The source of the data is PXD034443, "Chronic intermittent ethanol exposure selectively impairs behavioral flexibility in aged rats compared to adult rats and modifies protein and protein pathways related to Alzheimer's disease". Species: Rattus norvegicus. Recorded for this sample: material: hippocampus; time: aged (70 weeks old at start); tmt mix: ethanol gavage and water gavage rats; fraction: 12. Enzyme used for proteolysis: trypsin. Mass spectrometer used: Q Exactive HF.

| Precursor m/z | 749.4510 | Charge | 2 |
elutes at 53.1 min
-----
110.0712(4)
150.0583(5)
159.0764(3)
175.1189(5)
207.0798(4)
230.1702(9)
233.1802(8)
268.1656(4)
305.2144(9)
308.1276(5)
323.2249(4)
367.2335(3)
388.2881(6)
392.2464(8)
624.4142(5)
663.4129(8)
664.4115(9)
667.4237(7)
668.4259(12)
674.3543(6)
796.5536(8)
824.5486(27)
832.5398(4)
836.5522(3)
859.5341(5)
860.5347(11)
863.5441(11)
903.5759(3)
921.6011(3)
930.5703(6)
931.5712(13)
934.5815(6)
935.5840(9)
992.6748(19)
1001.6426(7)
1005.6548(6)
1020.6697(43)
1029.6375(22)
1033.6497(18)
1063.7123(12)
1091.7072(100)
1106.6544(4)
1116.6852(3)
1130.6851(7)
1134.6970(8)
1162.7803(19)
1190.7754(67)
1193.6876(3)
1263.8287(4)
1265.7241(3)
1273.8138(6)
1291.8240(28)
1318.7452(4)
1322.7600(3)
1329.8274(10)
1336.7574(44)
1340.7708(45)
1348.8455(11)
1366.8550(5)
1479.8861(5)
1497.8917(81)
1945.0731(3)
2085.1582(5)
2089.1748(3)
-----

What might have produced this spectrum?
(+304.21)-SK(+304.21)PVAVTGM
Confidence in the match: high

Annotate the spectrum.
y1 (150.0583) | y2 (207.0798) | internal PVA (268.1656) | tag ion (305.2144) | y3 (308.1276) | internal PVAV (367.2335) | b1 (392.2464) | y7 (674.3543) | a2 (796.5536) | b2 (824.5486) | b3 (921.6011) | a4 (992.6748) | b4 (1020.6697) | a5 (1063.7123) | b5 (1091.7072) | y8 (1106.6544) | a6 (1162.7803) | b6 (1190.7754) | a7 (1263.8287) | b7-H2O (1273.8138) | b7 (1291.8240) | b8 (1348.8455) | prec (1497.8917)

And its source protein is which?
Cytoplasmic dynein 1 intermediate chain 1 (Dync1i1, Q63100), residues 435 to 443; number of other genes with the same peptide: 1.

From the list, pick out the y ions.
y1, y2, y3, y7 and y8.

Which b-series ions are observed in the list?
b1, b2, b3, b4, b5, b6, b7 and b8.

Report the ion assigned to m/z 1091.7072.
The ion b5 accounts for m/z 1091.7072: the first 5 residues (SKPVA), charge 1+.